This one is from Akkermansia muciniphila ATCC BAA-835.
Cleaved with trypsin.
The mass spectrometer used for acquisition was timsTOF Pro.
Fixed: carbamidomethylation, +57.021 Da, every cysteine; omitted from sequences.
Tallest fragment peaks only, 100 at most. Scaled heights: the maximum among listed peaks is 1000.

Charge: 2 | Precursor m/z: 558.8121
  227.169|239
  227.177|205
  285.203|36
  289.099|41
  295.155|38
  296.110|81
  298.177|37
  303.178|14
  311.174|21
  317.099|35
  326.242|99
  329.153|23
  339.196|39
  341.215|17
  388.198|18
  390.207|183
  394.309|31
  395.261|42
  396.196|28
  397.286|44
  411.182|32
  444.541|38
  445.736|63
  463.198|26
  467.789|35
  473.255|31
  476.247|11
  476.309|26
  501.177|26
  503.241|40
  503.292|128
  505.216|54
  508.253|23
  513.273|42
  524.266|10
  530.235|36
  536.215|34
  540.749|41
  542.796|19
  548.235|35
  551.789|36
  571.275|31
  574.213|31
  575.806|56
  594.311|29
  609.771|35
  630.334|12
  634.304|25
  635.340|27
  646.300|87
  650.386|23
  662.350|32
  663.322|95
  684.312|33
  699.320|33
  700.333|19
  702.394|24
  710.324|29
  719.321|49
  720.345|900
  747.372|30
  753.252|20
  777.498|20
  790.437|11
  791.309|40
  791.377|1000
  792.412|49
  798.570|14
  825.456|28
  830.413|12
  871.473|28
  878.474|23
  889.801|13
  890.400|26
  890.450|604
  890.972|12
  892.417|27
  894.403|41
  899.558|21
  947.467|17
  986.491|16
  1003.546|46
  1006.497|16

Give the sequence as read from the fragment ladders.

The uncharged mass of the precursor at m/z 558.8121 (2+) is 1115.610 Da.

y series read C-terminus first; origin at water plus a proton (19.018):
y2 303.178: +284.160 = a gap (could be Q + R, in either order)
y3 390.207: +87.029 = S
y4 503.292: +113.085 = L/I
y5 663.322: +160.030 = C(+57.02)
y6 720.345: +57.023 = G
y7 791.377: +71.032 = A
y8 890.450: +99.073 = V
y9 1003.546: +113.096 = L/I
Mass difference, last y ion to MH+: 113.07 = L/I

Series: b; read from: N-terminus; start: a proton (1.007):
b2 227.177: +226.170 = a mass that would fit L/I + L/I
b3 326.242: +99.065 = V
b4 397.286: +71.044 = A

Combined: LLVAGCLS{284.160}. These steps give only the mass of each gap. Each L may be isoleucine.

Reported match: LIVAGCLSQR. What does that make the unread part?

QR weighs 284.160, for the gap of 284.160.
The whole peptide comes to 1115.612 Da, against 1115.610 measured.

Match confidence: 0.99
What each peak is: {"y(2)": 303.178, "y(3)": 390.207, "y(4)": 503.292, "y(5)": 663.322, "y(6)": 720.345, "y(7)": 791.377, "y(7)++": 396.196, "y(8)": 890.450, "y(8)++": 445.736, "y(9)": 1003.546, "b(2)": 227.177, "b(3)": 326.242, "b(4)": 397.286, "y(5)-NH3": 646.300, "y(9)-NH3": 986.491, "internal AGC": 289.099, "internal IVAG": 341.215}